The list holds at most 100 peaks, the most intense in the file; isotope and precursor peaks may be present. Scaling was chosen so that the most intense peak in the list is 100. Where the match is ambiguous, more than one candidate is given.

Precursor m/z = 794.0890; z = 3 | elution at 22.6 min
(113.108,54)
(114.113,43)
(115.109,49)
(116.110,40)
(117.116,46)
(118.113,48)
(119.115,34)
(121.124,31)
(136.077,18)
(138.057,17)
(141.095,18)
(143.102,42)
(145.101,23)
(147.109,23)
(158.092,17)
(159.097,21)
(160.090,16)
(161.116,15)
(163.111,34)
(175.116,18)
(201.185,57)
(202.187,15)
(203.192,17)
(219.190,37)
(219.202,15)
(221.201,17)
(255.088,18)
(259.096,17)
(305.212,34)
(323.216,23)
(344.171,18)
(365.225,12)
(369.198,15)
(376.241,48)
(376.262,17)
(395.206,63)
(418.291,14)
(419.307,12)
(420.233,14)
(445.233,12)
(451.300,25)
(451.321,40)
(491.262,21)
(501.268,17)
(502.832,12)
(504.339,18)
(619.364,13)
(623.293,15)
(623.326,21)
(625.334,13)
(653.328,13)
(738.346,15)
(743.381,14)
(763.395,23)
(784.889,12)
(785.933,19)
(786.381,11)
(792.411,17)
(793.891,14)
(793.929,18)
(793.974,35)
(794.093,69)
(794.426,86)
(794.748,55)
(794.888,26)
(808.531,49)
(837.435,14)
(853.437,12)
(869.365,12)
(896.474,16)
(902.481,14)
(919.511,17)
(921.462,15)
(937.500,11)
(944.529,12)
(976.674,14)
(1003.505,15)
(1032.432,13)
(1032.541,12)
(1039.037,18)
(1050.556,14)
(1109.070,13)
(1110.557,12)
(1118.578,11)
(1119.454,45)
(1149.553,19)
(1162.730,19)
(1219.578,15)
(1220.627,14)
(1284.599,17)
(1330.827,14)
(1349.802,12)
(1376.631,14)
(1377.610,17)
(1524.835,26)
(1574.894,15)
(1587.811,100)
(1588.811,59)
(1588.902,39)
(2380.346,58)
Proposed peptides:
1. [iTRAQ8plex]-AK[iTRAQ8plex]PVSAVSYMDIDGYR (90%)
Calculated mass: 2379.2718 Da
Share of listed intensity explained: 35%
Bond coverage: 11 of 15
Matched peaks: {"113.108": "reporter ion", "114.113": "reporter ion", "115.109": "reporter ion", "116.110": "reporter ion", "117.116": "reporter ion", "118.113": "reporter ion", "119.115": "reporter ion", "136.077": "imm Y", "158.092": "y1-NH3", "175.116": "y1", "305.212": "whole tag", "376.241": "b1", "395.206": "y3", "502.832": "b4++", "623.326": "y5", "738.346": "y6", "794.093": "p+++", "794.426": "p+++ iso1", "808.531": "b2", "869.365": "y7", "1032.432": "y8", "1119.454": "y9", "1162.730": "b6", "1330.827": "b8-H2O", "1376.631": "y12"}

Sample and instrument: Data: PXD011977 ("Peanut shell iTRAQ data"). The sample was prepared from Arachis hypogaea. Sample details: run type: fraction series; material: shell; extract: high-pH reversed-phase peptide fraction; itraq channels: mixed treatment conditions. The enzyme used for digestion was trypsin. MS used: TripleTOF 5600.